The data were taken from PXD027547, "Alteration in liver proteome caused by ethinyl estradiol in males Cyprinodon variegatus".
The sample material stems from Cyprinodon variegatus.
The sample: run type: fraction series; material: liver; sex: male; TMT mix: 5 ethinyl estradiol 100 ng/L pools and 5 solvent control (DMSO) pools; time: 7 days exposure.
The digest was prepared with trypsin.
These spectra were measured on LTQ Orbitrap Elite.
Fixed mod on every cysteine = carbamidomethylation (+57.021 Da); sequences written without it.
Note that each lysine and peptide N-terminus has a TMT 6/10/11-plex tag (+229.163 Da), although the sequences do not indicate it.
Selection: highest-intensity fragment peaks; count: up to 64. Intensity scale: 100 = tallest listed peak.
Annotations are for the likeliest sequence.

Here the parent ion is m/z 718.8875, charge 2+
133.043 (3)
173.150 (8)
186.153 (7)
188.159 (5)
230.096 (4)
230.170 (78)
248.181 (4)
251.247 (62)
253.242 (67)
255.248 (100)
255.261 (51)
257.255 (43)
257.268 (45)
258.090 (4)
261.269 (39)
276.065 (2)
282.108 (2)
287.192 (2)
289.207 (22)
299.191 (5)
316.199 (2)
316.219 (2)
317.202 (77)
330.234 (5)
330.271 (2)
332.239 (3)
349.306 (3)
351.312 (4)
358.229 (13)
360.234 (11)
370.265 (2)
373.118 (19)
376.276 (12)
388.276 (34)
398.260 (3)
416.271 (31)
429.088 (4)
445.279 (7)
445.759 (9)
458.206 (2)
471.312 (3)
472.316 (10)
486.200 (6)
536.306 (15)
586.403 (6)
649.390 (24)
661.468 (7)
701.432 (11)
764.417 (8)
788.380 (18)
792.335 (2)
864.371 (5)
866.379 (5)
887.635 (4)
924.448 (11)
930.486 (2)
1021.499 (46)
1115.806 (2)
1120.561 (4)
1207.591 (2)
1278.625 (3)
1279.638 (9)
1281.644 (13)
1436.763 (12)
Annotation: 376.276 [y1]; 536.306 [y2]; 649.390 [y3]; 764.417 [y4]; 924.448 [y5]; 1021.499 [y6]; 1120.561 [y7]; 317.202 [b1]; 416.271 [b2]; 788.380 [b5]; 398.260 [b2-H2O]; 289.207 [a1]; 388.276 [a2]; 1436.763 [p]; 373.118 [internal-PCD]; 486.200 [internal-PCDL]; 133.043 [imm(C(cam))]; 230.170 [whole tag]
Likeliest peptide: SVPCDLCK (0.99)
Chemical formula: C55[13C]8H107N13[15N]2O18S2
Monoisotopic mass: 1435.7569 Da
Mass error: +2.5 ppm
Share of listed intensity explained: 41%
Backbone bonds with an ion: 7 of 7
Protein: Prosaposin (A0A3Q2CDA2)
Taxon: Cyprinodon variegatus
Precursor neutral mass: 1435.760 Da
Order not shown by the fragments: none